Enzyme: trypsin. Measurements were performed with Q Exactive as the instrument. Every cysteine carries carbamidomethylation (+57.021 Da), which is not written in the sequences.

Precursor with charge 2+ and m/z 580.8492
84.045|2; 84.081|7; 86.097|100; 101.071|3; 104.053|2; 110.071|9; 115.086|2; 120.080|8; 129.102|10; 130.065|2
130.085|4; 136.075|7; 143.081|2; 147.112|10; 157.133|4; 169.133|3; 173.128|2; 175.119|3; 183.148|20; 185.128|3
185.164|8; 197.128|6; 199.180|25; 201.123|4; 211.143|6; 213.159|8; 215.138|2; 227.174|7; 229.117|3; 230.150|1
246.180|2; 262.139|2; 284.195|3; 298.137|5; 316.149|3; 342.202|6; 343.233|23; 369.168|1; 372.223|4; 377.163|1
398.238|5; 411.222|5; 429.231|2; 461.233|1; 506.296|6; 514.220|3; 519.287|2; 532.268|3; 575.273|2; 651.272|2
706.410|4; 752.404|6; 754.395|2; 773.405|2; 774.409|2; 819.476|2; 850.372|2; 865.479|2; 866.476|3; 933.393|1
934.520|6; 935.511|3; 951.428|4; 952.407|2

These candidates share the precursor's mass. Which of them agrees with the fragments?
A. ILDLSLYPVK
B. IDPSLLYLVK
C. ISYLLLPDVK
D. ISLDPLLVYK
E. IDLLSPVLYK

Answer: A (ILDLSLYPVK). The b and y ions that match come to 8 for A, 3 for B, 3 for C, 3 for D and 4 for E.

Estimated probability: 0.99
Fragment annotation: {"147.112": "y1", "246.180": "y2", "343.233": "y3", "506.296": "y4", "706.410": "y6", "934.520": "y8", "227.174": "b2", "342.202": "b3", "129.102": "y1-H2O", "130.085": "y1-NH3", "199.180": "a2", "169.133": "int(PV-CO)", "173.128": "int(LS-CO)", "197.128": "int(PV)", "201.123": "int(LS)", "229.117": "int(LD)", "298.137": "int(DLS-H2O)", "316.149": "int(DLS)", "429.231": "int(LDLS)", "84.081": "imm K-NH3", "86.097": "imm L/I", "136.075": "imm Y"}